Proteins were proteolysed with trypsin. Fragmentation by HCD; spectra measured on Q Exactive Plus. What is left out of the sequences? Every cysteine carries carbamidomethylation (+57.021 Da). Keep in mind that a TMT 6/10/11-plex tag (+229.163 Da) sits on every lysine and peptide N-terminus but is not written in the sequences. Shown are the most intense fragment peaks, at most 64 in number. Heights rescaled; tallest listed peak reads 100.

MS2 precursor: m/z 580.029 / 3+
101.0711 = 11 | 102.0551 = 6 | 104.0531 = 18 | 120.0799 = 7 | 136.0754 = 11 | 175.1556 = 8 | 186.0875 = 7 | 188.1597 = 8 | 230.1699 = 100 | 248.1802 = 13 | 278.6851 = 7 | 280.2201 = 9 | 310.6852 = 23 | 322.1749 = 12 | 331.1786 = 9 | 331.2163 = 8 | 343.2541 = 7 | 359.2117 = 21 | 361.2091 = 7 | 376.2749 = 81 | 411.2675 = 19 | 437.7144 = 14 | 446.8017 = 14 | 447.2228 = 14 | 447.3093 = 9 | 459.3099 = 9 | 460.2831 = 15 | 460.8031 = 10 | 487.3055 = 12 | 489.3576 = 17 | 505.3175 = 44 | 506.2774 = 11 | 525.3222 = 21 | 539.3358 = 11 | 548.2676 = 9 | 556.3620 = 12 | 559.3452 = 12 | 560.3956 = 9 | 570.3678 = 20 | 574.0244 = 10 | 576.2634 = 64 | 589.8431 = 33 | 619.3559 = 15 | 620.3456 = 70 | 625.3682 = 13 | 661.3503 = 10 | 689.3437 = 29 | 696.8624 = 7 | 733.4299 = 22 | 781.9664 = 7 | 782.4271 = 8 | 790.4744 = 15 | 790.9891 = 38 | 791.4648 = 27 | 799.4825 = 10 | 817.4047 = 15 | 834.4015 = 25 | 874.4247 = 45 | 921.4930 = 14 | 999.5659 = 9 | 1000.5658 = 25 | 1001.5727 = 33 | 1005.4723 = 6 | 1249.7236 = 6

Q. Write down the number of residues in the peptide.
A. It contains 9 residues.

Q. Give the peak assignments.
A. [(376.27, "y1 +K"), (489.36, "y2 +L"), (560.40, "y3 +A"), (411.27, "b3 2+ +KFS"), (460.80, "b4 2+ +V"), (525.32, "b5 2+ +E"), (589.84, "b6 2+ +E"), (1249.72, "b7 +A"), (625.37, "b7 2+"), (574.02, "precursor-H2O 3+"), (102.06, "immonium E"), (120.08, "immonium F"), (230.17, "intact tag")]

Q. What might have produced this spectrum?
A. KFSVEEALK - 99%

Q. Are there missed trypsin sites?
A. 1: after K1.

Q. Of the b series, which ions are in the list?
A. b3, b4, b5, b6 and b7.